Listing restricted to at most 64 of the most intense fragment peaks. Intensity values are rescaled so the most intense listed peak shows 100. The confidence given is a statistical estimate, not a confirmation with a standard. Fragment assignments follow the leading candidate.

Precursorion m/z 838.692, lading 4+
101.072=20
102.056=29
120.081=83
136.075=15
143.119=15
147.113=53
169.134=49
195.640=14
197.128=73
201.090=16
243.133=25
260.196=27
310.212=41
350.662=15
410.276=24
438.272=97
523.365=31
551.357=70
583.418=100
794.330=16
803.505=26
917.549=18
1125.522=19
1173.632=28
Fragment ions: 101.072 = a2 | 102.056 = immonium E | 120.081 = immonium F | 136.075 = immonium Y | 147.113 = y1 | 169.134 = int PV-CO | 197.128 = int PV | 201.090 = int AE | 243.133 = int LE | 260.196 = y2 | 310.212 = int IPV | 410.276 = a5 | 438.272 = b5 | 523.365 = a6 | 551.357 = b6 | 583.418 = y5 | 803.505 = y7 | 917.549 = y8
Peptide: AGIPVIPGSDGPAETLEAVEQFGQANGYPIIIK [0.60]

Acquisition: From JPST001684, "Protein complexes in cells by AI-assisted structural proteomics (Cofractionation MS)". The biological source of the sample is Bacillus subtilis subsp. subtilis str. 168. Experimental condition: strain: 168. Enzyme: trypsin. Data acquired on Q Exactive.